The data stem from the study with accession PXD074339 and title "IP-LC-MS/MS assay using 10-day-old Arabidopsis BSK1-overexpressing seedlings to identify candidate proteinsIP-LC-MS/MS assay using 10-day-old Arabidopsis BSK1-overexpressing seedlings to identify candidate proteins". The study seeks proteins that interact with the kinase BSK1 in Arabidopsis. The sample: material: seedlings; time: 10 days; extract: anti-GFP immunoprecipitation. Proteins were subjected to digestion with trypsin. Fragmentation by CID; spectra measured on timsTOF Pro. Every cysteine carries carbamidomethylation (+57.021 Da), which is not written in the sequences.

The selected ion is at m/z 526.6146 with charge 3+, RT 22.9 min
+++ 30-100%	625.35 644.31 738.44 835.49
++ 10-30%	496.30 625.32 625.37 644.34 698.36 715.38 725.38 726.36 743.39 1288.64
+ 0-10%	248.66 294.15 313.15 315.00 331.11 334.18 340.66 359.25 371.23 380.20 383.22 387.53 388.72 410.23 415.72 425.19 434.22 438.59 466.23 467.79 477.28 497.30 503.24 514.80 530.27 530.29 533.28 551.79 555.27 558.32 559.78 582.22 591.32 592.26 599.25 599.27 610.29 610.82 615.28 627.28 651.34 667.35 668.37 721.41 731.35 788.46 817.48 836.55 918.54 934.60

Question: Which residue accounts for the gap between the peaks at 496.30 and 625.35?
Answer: Spacing 129.05 -> glutamate (E), residue mass 129.04.

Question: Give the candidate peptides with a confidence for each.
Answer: KNTGENVPLEHIAR - high, 99%

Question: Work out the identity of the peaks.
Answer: 248.66 -> y(4)(2+), 359.25 -> y(3), 380.20 -> int LEH, 467.79 -> y(8)(2+), 496.30 -> y(4), 530.27 -> b(5), 533.28 -> b(10)-NH3(2+), 625.35 -> y(5), 627.28 -> b(6)-NH3, 644.31 -> b(6), 668.37 -> y(12)(2+), 715.38 -> a(7), 721.41 -> y(6)-NH3, 725.38 -> y(13)(2+), 726.36 -> b(7)-NH3, 738.44 -> y(6), 743.39 -> b(7), 817.48 -> y(7)-H2O, 835.49 -> y(7)

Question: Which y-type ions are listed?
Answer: y3, y4, y5, y6, y7, y8, y12 and y13.

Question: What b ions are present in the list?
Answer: b5, b6 and b7.